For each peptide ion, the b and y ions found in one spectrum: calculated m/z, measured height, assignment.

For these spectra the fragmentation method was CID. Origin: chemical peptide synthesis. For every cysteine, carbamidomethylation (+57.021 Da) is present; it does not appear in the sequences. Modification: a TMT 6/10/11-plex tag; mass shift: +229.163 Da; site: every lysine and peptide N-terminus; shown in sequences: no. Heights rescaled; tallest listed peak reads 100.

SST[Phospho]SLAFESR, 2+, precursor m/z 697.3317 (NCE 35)
peak 262.15 I=35 [y2]
peak 317.20 I=5 [b1]
peak 391.19 I=5 [y3]
peak 404.23 I=4 [b2]
peak 538.26 I=18 [y4]
peak 539.23 I=6 [y9^2]
peak 585.25 I=7 [b3]
peak 609.30 I=24 [y5]
peak 672.28 I=4 [b4]
peak 722.38 I=10 [y6]
peak 785.36 I=9 [b5]
peak 809.42 I=100 [y7]
peak 856.40 I=15 [b6]
peak 990.43 I=2 [y8]
peak 1003.47 I=7 [b7]
peak 1077.46 I=1 [y9]
peak 1132.51 I=22 [b8]
peak 1219.54 I=2 [b9]

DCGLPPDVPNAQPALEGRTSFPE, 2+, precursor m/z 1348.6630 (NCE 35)
peak 505.23 I=8 [b2]
peak 562.25 I=22 [b3]
peak 675.33 I=72 [b4]
peak 772.39 I=5 [b5]
peak 793.38 I=16 [y7]
peak 922.43 I=5 [y8]
peak 984.47 I=100 [b7]
peak 1011.50 I=21 [y19^2]
peak 1035.51 I=4 [y9]
peak 1059.04 I=4 [b18^2]
peak 1083.53 I=24 [b8]
peak 1106.55 I=2 [y10]
peak 1109.56 I=2 [b19^2]
peak 1153.08 I=5 [b20^2]
peak 1203.60 I=43 [y11]
peak 1226.61 I=23 [b21^2]
peak 1275.14 I=2 [b22^2]
peak 1294.63 I=4 [b10]
peak 1331.66 I=3 [y12]
peak 1365.67 I=2 [b11]
peak 1402.70 I=6 [y13]
peak 1493.73 I=14 [b12]
peak 1516.74 I=6 [y14]
peak 1613.79 I=49 [y15]
peak 1661.82 I=2 [b14]
peak 1712.86 I=90 [y16]
peak 1774.90 I=2 [b15]
peak 1827.89 I=9 [y17]
peak 1903.94 I=5 [b16]
peak 1924.94 I=6 [y18]

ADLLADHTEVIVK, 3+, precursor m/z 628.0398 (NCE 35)
peak 376.28 I=46 [y1]
peak 416.23 I=13 [b2]
peak 475.34 I=89 [y2]
peak 483.27 I=37 [b7^2]
peak 527.83 I=16 [y7^2]
peak 529.32 I=3 [b3]
peak 533.79 I=45 [b8^2]
peak 585.34 I=4 [y8^2]
peak 588.43 I=84 [y3]
peak 598.31 I=82 [b9^2]
peak 642.40 I=5 [b4]
peak 647.85 I=100 [b10^2]
peak 687.50 I=47 [y4]
peak 704.39 I=94 [b11^2]
peak 713.44 I=7 [b5]
peak 733.94 I=5 [y11^2]
peak 753.92 I=17 [b12^2]
peak 816.54 I=35 [y5]
peak 828.47 I=39 [b6]
peak 917.59 I=20 [y6]
peak 965.53 I=6 [b7]

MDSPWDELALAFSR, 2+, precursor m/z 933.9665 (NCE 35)
peak 361.21 I=10 [b1]
peak 409.22 I=3 [y3]
peak 476.24 I=83 [b2]
peak 480.26 I=7 [y4]
peak 563.27 I=21 [b3]
peak 593.34 I=7 [y5]
peak 660.32 I=2 [b4]
peak 664.38 I=7 [y6]
peak 777.46 I=18 [y7]
peak 846.40 I=10 [b5]
peak 906.50 I=99 [y8]
peak 961.43 I=80 [b6]
peak 1021.53 I=7 [y9]
peak 1090.47 I=24 [b7]
peak 1203.56 I=10 [b8]
peak 1207.61 I=7 [y10]
peak 1274.59 I=16 [b9]
peak 1304.66 I=45 [y11]
peak 1387.68 I=12 [b10]
peak 1391.70 I=100 [y12]
peak 1458.71 I=9 [b11]
peak 1506.72 I=17 [y13]
peak 1605.78 I=3 [b12]
peak 1692.81 I=4 [b13]

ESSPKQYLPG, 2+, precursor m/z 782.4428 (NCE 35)
peak 359.21 I=2 [b1]
peak 494.30 I=1 [b5^2]
peak 533.28 I=2 [b3]
peak 558.33 I=7 [b6^2]
peak 639.86 I=30 [b7^2]
peak 696.40 I=100 [b8^2]
peak 744.93 I=2 [b9^2]
peak 1031.61 I=2 [y7]
peak 1205.67 I=2 [y9]
peak 1391.79 I=1 [b8]

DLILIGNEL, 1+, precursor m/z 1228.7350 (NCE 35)
peak 345.20 I=7 [b1]
peak 458.28 I=30 [b2]
peak 571.37 I=69 [b3]
peak 658.38 I=1 [y6]
peak 684.45 I=100 [b4]
peak 797.53 I=84 [b5]
peak 854.55 I=22 [b6]
peak 968.60 I=24 [b7]
peak 1097.64 I=54 [b8]

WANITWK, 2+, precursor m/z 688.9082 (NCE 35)
peak 376.28 I=52 [y1]
peak 388.75 I=20 [y4^2]
peak 416.25 I=62 [b1]
peak 487.29 I=37 [b2]
peak 562.36 I=60 [y2]
peak 601.33 I=74 [b3]
peak 663.40 I=100 [y3]
peak 714.41 I=52 [b4]
peak 776.49 I=29 [y4]
peak 815.46 I=33 [b5]
peak 890.53 I=51 [y5]
peak 961.57 I=82 [y6]
peak 1001.54 I=16 [b6]

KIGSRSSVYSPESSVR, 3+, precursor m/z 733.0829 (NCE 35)
peak 274.19 I=2 [y2]
peak 294.22 I=2 [b1^2]
peak 337.68 I=2 [y6^2]
peak 350.76 I=2 [b2^2]
peak 361.22 I=2 [y3]
peak 379.27 I=2 [b3^2]
peak 422.79 I=2 [b4^2]
peak 448.25 I=48 [y4]
peak 500.84 I=13 [b5^2]
peak 544.35 I=4 [b6^2]
peak 577.29 I=4 [y5]
peak 587.43 I=20 [b1]
peak 599.29 I=6 [y11^2]
peak 637.40 I=15 [b8^2]
peak 674.35 I=20 [y6]
peak 677.34 I=6 [y12^2]
peak 700.51 I=26 [b2]
peak 718.93 I=28 [b9^2]
peak 720.86 I=26 [y13^2]
peak 749.37 I=4 [y14^2]
peak 757.53 I=4 [b3]
peak 761.38 I=15 [y7]
peak 762.45 I=33 [b10^2]
peak 805.91 I=15 [y15^2]
peak 810.98 I=4 [b11^2]
peak 844.57 I=4 [b4]
peak 875.50 I=100 [b12^2]
peak 919.01 I=9 [b13^2]
peak 924.44 I=24 [y8]
peak 962.53 I=35 [b14^2]
peak 1000.67 I=7 [b5]
peak 1012.06 I=50 [b15^2]
peak 1023.51 I=9 [y9]
peak 1110.54 I=9 [y10]
peak 1197.57 I=15 [y11]

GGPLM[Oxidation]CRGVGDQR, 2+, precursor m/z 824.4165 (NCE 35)
peak 287.19 I=2 [b1]
peak 303.18 I=94 [y2]
peak 554.35 I=2 [b4]
peak 631.32 I=8 [y6]
peak 652.81 I=3 [y11^2]
peak 673.33 I=10 [b11^2]
peak 681.32 I=1 [y12^2]
peak 701.39 I=1 [b5]
peak 737.36 I=7 [b12^2]
peak 947.45 I=2 [y8]
peak 1017.52 I=3 [b7]
peak 1345.66 I=100 [b11]
peak 1473.71 I=3 [b12]